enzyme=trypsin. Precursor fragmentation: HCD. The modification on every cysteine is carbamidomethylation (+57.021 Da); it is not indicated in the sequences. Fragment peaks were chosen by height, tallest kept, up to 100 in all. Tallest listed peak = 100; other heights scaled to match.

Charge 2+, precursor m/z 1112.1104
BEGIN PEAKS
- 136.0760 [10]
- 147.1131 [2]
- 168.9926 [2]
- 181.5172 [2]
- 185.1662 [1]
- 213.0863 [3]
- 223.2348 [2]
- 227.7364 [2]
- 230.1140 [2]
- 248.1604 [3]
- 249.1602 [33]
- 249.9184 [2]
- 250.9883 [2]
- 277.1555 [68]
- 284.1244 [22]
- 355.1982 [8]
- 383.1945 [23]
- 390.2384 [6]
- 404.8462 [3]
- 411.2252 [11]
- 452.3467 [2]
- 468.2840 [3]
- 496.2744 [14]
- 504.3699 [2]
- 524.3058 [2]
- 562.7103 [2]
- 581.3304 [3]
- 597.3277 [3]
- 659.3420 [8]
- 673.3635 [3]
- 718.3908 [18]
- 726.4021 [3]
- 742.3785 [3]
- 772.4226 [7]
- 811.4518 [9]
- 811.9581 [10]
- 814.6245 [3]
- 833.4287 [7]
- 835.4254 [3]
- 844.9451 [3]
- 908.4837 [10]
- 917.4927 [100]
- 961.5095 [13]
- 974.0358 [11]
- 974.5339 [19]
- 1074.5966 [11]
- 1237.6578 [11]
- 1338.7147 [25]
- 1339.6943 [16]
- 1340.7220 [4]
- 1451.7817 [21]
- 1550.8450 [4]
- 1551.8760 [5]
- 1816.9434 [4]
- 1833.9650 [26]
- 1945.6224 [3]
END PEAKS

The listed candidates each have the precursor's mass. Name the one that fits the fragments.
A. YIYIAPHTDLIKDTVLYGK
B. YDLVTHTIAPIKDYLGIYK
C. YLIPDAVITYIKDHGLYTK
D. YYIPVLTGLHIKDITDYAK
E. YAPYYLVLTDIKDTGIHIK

The answer is C. Counting the matched b and y ions gives 4 for A, 1 for B, 22 for C, 1 for D and 1 for E.

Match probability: 0.99
What each peak is:
* 917.4927 = y16++
* 277.1555 = b2+
* 249.1602 = a2+
* 1833.9650 = y16+
* 1338.7147 = y11+
* 383.1945 = internal PDAV
* 284.1244 = internal PDA
* 1451.7817 = y12+
* 974.5339 = y17++ 13C
* 718.3908 = y6+
* 496.2744 = internal PDAVI
* 961.5095 = y8+
* 1237.6578 = y10+
* 411.2252 = y3+
* 1074.5966 = y9+
* 974.0358 = y17++
* 811.9581 = y14++ 13C
* 136.0760 = imm Y
* 908.4837 = y16-H2O++
* 811.4518 = y14++
* 772.4226 = b7+
* 833.4287 = y7+
* 390.2384 = b3+
* 1816.9434 = y16-NH3+
* 1550.8450 = y13+
* 597.3277 = internal PDAVIT
* 248.1604 = y2+
* 726.4021 = y12++
* 673.3635 = b6+
* 213.0863 = internal PD
* 581.3304 = y5+
* 524.3058 = y4+
* 147.1131 = y1+